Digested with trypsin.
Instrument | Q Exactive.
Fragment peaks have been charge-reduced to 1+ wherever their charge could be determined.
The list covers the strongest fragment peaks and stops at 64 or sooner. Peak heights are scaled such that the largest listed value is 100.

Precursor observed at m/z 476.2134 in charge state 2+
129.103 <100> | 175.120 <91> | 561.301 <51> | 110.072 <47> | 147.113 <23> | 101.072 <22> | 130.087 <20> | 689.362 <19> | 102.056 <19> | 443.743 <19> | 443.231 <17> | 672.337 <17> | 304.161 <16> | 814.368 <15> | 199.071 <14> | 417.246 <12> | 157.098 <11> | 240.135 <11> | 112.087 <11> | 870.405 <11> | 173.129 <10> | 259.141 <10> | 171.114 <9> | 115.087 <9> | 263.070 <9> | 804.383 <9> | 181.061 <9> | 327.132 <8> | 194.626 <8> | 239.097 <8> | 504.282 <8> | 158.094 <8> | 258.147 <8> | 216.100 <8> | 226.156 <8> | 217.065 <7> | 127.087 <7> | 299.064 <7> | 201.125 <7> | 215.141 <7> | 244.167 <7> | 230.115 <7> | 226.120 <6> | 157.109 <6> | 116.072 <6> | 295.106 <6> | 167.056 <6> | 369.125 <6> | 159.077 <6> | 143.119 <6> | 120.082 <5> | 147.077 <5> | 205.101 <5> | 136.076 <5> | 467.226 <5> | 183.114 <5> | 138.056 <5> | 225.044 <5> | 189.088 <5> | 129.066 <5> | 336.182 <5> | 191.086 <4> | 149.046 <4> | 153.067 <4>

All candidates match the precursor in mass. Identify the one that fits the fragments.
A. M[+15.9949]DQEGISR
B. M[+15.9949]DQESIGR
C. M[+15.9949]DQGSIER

C, that is, M[+15.9949]DQGSIER. Match counts for b and y ions: 5 for A, 5 for B and 8 for C.

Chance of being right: 0.99
Explained peaks:
| m/z | ion |
|---|---|
| 175.120 | y1 |
| 304.161 | y2 |
| 417.246 | y3 |
| 504.282 | y4 |
| 561.301 | y5 |
| 689.362 | y6 |
| 804.383 | y7 |
| 263.070 | b2 |
| 157.109 | y1-H2O |
| 158.094 | y1-NH3 |
| 672.337 | y6-NH3 |
| 336.182 | y6-H2O^2 |
| 199.071 | b2-CH4SO |
| 327.132 | b3-CH4SO |
| 240.135 | internal-GSI-H2O |
| 258.147 | internal-GSI |
| 101.072 | imm(Q) |
| 102.056 | imm(E) |
| 112.087 | imm(R-NH3) |